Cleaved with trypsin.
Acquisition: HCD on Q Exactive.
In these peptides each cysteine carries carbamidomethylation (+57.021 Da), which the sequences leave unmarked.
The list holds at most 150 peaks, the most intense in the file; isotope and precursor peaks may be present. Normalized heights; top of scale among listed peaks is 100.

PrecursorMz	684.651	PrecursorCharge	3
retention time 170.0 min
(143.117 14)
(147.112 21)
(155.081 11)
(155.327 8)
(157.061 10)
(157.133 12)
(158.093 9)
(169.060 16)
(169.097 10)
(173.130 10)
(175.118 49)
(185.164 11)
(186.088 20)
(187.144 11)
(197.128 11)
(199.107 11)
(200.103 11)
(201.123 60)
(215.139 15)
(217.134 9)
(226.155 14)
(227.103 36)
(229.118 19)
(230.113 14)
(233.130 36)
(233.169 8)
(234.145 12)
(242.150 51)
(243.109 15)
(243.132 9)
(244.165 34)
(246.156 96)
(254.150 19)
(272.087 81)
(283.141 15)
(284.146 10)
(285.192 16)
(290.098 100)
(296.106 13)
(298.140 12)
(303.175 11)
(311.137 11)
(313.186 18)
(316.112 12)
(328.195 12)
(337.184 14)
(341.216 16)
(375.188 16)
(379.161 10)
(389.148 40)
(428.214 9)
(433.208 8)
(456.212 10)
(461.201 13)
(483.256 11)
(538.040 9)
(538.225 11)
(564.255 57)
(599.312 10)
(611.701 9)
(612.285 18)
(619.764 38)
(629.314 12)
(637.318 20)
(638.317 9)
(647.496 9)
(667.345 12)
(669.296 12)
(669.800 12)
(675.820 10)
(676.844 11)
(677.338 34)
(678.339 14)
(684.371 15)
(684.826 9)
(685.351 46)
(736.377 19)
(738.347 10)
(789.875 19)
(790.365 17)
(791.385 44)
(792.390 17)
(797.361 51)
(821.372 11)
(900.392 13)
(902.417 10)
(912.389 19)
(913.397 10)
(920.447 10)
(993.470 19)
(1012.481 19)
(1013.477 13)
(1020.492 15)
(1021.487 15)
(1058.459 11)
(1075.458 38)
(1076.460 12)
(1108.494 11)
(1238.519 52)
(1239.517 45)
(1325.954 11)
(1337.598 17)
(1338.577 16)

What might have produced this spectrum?
1) SSDLAGAIVYYDGQHNDAR [high]

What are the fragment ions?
{"157.061": "b2-H2O", "158.093": "y1-NH3", "175.118": "y1", "200.103": "AGA internal", "242.150": "LAG internal", "246.156": "y2", "272.087": "b3-H2O", "290.098": "b3", "313.186": "LAGA internal", "341.216": "GAIV internal", "456.212": "b5-H2O", "538.225": "y9²⁺", "612.285": "y5", "619.764": "y10²⁺", "669.296": "y11²⁺", "669.800": "y11²⁺+i", "789.875": "y14²⁺", "797.361": "y7", "912.389": "y8", "913.397": "y8+i", "1075.458": "y9", "1076.460": "y9+i", "1238.519": "y10", "1239.517": "y10+i", "1337.598": "y11"}

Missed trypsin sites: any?
None.

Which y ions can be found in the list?
y1, y2, y5, y7, y8, y9, y10, y11 and y14.

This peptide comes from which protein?
glycerol-3-phosphate dehydrogenase (TRIADDRAFT_64277, B3S890, Trichoplax adhaerens), residues 183 to 201.